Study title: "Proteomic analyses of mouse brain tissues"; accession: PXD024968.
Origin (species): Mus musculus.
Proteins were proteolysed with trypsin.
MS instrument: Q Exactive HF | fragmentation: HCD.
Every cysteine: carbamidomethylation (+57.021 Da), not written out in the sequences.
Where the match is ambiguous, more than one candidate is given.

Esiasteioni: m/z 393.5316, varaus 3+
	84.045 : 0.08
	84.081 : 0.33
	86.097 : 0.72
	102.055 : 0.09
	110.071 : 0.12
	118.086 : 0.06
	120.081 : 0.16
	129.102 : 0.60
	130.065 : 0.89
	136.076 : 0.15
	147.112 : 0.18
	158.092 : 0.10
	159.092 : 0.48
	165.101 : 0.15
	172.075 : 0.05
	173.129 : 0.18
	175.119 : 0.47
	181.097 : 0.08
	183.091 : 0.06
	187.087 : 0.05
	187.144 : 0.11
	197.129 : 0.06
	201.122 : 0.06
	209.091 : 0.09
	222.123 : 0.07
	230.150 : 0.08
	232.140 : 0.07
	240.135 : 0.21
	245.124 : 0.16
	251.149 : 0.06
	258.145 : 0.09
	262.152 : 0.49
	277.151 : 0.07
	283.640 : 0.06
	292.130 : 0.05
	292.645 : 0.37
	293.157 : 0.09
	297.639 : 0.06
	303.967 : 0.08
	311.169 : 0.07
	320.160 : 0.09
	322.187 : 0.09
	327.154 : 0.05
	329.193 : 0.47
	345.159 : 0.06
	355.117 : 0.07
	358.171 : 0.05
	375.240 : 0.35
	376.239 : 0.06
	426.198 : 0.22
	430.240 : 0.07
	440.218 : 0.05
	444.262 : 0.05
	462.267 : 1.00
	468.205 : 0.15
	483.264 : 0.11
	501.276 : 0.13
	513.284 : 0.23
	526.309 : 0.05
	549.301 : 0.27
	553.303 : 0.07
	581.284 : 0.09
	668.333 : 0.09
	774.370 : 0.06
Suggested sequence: EKADWSSLSR (90%) or LSTEYQAGPGR (5%)
Theoretical neutral mass: 1177.5728 Da; Mass error: +0.2 ppm; Neutral mass: 1177.573 Da; Order taken from the database: E1-K2, A3-W5
Annotated peaks, taking the likeliest candidate: y(4) = 462.27, imm L/I = 86.10, y(2) = 262.15, imm W = 159.09, y(1) = 175.12, y(3) = 375.24, imm K-NH3 = 84.08, y(5) = 549.30, b(4)-H2O = 426.20, b(2)-H2O = 240.14, int(SL-CO) = 173.13, y(2)-NH3 = 245.12, y(1)-NH3 = 158.09, a(1) = 102.06, b(2) = 258.15, imm E-H2O = 84.05, a(2) = 230.15, b(3)-H2O = 311.17, int(SL) = 201.12, y(4)-H2O = 444.26